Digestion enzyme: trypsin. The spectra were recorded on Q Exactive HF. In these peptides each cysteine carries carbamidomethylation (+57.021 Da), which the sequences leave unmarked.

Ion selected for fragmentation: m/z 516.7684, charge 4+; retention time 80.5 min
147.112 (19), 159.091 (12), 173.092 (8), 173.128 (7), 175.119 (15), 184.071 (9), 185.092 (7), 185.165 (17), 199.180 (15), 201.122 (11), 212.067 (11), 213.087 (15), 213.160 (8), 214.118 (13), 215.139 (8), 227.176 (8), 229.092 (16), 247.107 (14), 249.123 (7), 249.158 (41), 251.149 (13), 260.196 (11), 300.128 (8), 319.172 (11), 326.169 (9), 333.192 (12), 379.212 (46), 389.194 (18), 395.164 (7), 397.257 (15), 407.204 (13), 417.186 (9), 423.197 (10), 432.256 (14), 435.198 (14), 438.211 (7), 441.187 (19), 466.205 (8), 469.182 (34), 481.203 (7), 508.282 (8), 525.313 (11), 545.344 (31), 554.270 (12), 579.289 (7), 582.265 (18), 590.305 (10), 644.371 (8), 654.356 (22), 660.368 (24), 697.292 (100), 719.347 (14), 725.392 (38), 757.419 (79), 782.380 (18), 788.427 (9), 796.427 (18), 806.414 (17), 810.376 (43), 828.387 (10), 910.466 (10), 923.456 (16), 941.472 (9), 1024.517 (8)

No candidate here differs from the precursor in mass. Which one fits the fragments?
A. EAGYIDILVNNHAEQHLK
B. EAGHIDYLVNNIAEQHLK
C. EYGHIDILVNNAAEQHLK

The answer is C, EYGHIDILVNNAAEQHLK. Compare the matched b and y ions: 7 for A, 7 for B and 11 for C.

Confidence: secure, 99%
Labelled peaks: y1 = 147.112; y2 = 260.196; internal NNA = 300.128; internal EQH = 395.164; y3 = 397.257; internal GHID = 423.197; internal AEQH = 466.205; b4-H2O = 469.182; y4-NH3 = 508.282; y4 = 525.313; b5-H2O = 582.265; y5 = 654.356; b6-H2O = 697.292; y6 = 725.392; y7 = 796.427; b7-H2O = 810.376; b7 = 828.387; y8 = 910.466; b8-H2O = 923.456; b8 = 941.472; y9 = 1024.517